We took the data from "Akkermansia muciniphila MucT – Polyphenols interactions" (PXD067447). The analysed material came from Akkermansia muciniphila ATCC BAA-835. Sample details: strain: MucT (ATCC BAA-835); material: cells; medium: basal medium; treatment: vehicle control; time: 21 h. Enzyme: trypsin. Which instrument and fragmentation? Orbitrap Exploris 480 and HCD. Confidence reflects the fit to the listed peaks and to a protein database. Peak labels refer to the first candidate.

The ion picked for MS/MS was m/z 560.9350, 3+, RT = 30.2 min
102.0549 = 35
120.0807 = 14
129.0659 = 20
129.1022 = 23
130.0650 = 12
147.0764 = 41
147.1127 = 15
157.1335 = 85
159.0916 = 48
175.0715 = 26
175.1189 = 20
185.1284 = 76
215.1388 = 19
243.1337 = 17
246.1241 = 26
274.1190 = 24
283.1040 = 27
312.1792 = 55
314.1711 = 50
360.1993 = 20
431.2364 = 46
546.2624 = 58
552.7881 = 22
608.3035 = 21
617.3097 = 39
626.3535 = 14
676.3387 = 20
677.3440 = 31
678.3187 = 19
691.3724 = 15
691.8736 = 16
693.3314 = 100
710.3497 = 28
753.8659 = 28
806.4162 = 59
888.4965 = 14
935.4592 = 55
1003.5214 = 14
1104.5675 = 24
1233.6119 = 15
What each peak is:
* 102.0549 = imm. E
* 129.1022 = y1-18
* 147.0764 = a2
* 147.1127 = y1
* 159.0916 = imm. W
* 175.0715 = b2
* 314.1711 = int. ALE
* 552.7881 = y9^2
* 608.3035 = y10-18^2
* 617.3097 = y10^2
* 710.3497 = y11^2
* 753.8659 = y12^2
* 888.4965 = y7
* 1003.5214 = y8
* 1104.5675 = y9
* 1233.6119 = y10
Possible identities:
#1 SSSWETDWNKALEK (confidence 99%)
Modified residues: none
Elemental formula: C74H109N19O26
Theoretical neutral mass: 1679.7791 Da
Precursor error: +2.4 ppm
Intensity explained: 34%
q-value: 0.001
Protein match: Thioredoxin domain (Amuc_1841, B2UN47)
Protein's organism: Akkermansia muciniphila
Observed mass: 1679.783 Da
Peptide ends: one end was not made by the enzyme
Order not shown by the fragments: W8-E13